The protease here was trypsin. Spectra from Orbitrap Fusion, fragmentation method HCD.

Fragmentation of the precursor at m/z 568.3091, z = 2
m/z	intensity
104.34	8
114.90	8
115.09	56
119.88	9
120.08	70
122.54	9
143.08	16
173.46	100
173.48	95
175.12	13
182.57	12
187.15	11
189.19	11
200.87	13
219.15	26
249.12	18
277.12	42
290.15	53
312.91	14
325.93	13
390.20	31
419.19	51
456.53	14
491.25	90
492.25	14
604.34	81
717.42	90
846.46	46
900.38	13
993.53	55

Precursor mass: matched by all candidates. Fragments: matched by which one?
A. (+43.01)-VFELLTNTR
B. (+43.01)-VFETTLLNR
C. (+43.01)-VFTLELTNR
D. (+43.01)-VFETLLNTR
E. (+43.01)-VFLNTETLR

A, which is (+43.01)-VFELLTNTR.

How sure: probable
Marked peaks: [(491.25, "y4"), (717.42, "y6"), (604.34, "y5"), (120.08, "immonium F"), (115.09, "a1"), (993.53, "y8"), (290.15, "b2"), (419.19, "b3"), (846.46, "y7"), (277.12, "internal FE"), (390.20, "y3"), (249.12, "internal FE-CO"), (143.08, "b1"), (175.12, "y1")]